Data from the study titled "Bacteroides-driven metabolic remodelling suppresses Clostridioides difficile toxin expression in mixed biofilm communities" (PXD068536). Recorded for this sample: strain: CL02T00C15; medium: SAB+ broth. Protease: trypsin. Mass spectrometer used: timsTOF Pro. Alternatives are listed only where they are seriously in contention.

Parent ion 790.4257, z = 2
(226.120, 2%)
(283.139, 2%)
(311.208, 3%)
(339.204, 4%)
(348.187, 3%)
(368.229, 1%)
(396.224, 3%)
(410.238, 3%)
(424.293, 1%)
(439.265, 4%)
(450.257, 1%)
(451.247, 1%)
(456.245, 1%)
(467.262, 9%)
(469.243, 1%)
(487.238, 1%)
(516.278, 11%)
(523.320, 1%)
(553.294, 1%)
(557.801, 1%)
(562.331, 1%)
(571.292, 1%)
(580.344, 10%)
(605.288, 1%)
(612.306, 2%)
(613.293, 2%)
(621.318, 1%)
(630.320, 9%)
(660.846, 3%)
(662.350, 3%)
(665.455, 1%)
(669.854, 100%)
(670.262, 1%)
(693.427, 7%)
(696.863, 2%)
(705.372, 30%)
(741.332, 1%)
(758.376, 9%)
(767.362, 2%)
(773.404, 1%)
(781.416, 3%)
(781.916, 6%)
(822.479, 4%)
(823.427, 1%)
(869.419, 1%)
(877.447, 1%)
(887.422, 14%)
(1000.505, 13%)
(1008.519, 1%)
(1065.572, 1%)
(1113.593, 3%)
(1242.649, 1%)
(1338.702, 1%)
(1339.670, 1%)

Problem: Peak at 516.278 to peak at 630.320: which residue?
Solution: The gap amounts to 114.042; the matching residue is asparagine (N) at residue mass 114.043.

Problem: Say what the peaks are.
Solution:
mz,ion
348.187,y4
516.278,y6 +PA
630.320,y7 +N
758.376,y8 +Q
887.422,y9 +E
1000.505,y10 +L
1113.593,y11 +I
1338.702,y14 +PGA
669.854,y14²⁺
705.372,y15²⁺ +A
339.204,b4
396.224,b5 +G
467.262,b6 +A
580.344,b7 +I
693.427,b8 +L
822.479,b9 +E
612.306,y7-H2O
613.293,y7-NH3
869.419,y9-H2O
660.846,y14-H2O²⁺
696.863,y15-NH3²⁺
562.331,b7-H2O
311.208,a4
368.229,a5
439.265,a6
781.416,p-H2O²⁺
781.916,p-NH3²⁺
226.120,int(APG)
283.139,int(NPA)

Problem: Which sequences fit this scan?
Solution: GIAPGAILEQNPAGGSK (firm, 99%)

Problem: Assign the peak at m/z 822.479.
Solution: Assignment for m/z 822.479: b9, i.e. the first 9 residues (GIAPGAILE), charge 1+.

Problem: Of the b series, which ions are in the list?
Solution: b4, b5, b6, b7, b8 and b9.

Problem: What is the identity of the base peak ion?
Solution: The peak at m/z 669.854 is y14²⁺: the last 14 residues (PGAILEQNPAGGSK), charge 2+.